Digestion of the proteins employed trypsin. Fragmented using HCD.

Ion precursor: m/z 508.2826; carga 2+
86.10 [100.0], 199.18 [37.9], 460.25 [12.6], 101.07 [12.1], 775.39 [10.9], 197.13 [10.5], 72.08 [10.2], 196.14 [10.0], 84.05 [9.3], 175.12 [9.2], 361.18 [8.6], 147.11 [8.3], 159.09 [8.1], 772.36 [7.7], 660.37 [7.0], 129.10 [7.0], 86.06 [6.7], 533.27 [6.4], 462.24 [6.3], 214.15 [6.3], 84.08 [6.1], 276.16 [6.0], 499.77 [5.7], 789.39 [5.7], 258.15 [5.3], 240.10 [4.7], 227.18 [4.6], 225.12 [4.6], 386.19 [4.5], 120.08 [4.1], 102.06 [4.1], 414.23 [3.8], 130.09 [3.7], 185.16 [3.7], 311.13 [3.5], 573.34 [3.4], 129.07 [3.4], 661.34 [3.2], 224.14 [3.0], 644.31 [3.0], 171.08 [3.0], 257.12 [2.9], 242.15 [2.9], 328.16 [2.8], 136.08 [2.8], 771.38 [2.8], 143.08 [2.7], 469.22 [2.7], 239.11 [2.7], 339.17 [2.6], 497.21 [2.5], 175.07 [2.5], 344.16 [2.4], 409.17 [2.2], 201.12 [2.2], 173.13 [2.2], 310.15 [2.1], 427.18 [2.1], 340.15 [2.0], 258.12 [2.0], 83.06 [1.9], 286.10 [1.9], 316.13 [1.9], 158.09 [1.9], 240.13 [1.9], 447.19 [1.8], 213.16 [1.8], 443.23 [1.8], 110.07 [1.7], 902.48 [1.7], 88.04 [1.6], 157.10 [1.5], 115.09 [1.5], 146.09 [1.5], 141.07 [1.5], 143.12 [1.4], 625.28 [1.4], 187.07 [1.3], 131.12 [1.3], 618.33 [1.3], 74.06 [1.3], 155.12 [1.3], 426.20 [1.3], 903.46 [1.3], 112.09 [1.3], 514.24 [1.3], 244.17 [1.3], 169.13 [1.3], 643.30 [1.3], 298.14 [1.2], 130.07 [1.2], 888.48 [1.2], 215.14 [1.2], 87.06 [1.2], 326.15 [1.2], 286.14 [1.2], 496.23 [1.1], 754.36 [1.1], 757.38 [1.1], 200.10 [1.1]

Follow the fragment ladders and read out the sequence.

The precursor is at m/z 508.2826, its charge is 2+, and its neutral mass is 1014.551 Da.

Series: y; read from: C-terminus; start: water plus a proton (19.018):
y1 147.11: +128.09 = K
y2 276.16: +129.05 = E
y3 462.24: +186.08 = W
y4 533.27: +71.03 = A
y6 789.39: +256.12 = maybe Q + Q
y7 902.48: +113.09 = L/I
The whole peptide (MH+) lies 113.08 above the last y ion, matching L/I

Reading, N- to C-terminus: LL{256.12}AWEK (unresolved stretches are given as masses). Any L could be I.

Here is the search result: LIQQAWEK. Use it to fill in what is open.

- QQ: calculated 256.117, observed 256.12
The whole peptide comes to 1014.550 Da, against 1014.551 measured.

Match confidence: secure
Identified fragments: 84.05 [imm(E-H2O)] | 84.08 [imm(K-NH3)] | 86.10 [imm(L/I)] | 101.07 [imm(Q)] | 102.06 [imm(E)] | 129.10 [y1-H2O+] | 130.09 [y1-NH3+] | 147.11 [y1+] | 159.09 [imm(W)] | 199.18 [a2+] | 200.10 [internal QA] | 214.15 [internal IQ-CO] | 227.18 [b2+] | 242.15 [internal IQ] | 257.12 [internal QQ] | 258.12 [internal AW] | 258.15 [y2-H2O+] | 276.16 [y2+] | 328.16 [internal QQA] | 386.19 [y6-H2O++] | 443.23 [y7-NH3++] | 462.24 [y3+] | 499.77 [precursor-NH3++] | 514.24 [internal QQAW] | 533.27 [y4+] | 644.31 [y5-NH3+] | 771.38 [y6-H2O+] | 772.36 [y6-NH3+] | 789.39 [y6+] | 902.48 [y7+]